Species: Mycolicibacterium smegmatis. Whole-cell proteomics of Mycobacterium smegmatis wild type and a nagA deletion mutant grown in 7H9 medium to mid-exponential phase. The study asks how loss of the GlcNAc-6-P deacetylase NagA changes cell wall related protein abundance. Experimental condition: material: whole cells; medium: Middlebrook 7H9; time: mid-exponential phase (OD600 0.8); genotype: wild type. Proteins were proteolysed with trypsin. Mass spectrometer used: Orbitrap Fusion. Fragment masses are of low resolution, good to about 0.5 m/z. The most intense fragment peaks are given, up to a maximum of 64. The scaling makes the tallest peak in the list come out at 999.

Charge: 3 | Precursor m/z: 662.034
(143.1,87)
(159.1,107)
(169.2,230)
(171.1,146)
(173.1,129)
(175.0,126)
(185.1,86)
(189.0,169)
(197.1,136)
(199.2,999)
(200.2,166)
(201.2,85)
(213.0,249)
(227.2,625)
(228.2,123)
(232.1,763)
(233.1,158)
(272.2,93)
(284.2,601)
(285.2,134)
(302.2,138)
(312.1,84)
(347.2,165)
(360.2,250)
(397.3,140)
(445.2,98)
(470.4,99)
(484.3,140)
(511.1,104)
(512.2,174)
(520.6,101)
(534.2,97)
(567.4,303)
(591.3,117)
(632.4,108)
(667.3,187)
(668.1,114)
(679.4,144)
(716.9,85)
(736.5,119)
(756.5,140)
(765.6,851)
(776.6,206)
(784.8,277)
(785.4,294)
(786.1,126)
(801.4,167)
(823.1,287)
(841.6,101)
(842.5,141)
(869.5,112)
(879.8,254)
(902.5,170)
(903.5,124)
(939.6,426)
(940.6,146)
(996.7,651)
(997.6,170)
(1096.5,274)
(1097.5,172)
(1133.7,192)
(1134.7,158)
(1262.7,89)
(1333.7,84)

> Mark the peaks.
* 175.0 = y1 +R
* 232.1 = y2 +G
* 347.2 = y3 +D
* 632.4 = y6 +TAL
* 842.5 = y8 +PL
* 939.6 = y9 +P
* 470.4 = y9 2+
* 996.7 = y10 +G
* 1133.7 = y11 +H
* 567.4 = y11 2+
* 1262.7 = y12 +E
* 1333.7 = y13 +A
* 667.3 = y13 2+
* 716.9 = y14 2+ +V
* 765.6 = y15 2+ +P
* 823.1 = y16 2+ +D
* 879.8 = y17 2+ +I
* 227.2 = b2 +IL
* 756.5 = y15-H2O 2+
* 199.2 = a2
* 940.6 = y9 iso1
* 997.6 = y10 iso1
* 1134.7 = y11 iso1

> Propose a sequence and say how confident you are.
#1 ILIDPVAEHGPPLTALDGR, 0.99

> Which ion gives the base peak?
The identity of the m/z 199.2 peak is a2: the first 2 residues (IL), charge 1+, minus CO.

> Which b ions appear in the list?
b2.

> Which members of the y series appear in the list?
y1, y2, y3, y6, y8, y9, y10, y11, y12, y13, y14, y15, y16 and y17.